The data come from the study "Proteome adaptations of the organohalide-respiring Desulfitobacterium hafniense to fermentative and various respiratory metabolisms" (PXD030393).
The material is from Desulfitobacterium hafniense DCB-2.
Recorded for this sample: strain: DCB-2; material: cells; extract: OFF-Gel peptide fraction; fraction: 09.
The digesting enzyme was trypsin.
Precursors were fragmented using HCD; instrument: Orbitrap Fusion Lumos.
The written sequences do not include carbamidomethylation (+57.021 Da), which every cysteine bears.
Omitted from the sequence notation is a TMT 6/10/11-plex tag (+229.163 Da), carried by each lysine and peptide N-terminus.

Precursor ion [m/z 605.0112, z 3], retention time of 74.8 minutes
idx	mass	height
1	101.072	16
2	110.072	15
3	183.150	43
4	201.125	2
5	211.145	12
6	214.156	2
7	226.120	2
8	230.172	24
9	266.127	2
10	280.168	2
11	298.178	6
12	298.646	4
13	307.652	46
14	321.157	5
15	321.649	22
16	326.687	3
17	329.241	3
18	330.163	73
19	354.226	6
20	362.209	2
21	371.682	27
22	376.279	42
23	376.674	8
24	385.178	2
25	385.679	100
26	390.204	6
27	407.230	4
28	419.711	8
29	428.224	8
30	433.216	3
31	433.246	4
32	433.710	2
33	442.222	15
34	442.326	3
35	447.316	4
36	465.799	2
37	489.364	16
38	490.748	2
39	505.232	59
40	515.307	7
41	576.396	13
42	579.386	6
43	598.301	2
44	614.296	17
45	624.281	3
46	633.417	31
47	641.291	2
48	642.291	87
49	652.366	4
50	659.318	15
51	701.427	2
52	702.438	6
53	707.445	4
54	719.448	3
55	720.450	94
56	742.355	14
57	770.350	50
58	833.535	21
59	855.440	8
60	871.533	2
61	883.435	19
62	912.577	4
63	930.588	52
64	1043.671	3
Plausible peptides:
1. CDHQLPISGSIK: secure
PTMs: only the fixed ones
Elemental formula: C73[13C]8H135N19[15N]2O23S
Calculated monoisotopic mass: 1811.9969 Da
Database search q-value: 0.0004
Protein match: Probable D-serine dehydratase (dsdA, Q24WR0)
Residues: 107-118
Marked peaks:
376.279: y1
489.364: y2
576.396: y3
633.417: y4
720.450: y5
833.535: y6
930.588: y7
465.799: y7++
1043.671: y8
390.204: b1
505.232: b2
642.291: b3
321.649: b3++
770.350: b4
385.679: b4++
883.435: b5
442.222: b5++
490.748: b6++
702.438: y5-H2O
912.577: y7-H2O
624.281: b3-H2O
376.674: b4-H2O++
433.216: b5-H2O++
433.710: b5-NH3++
362.209: a1
614.296: a3
742.355: a4
855.440: a5
183.150: internal-LP-CO
201.125: internal-IS
211.145: internal-LP
266.127: internal-HQ
280.168: internal-PIS-H2O
298.178: internal-PIS
101.072: immonium Q
110.072: immonium H
230.172: whole tag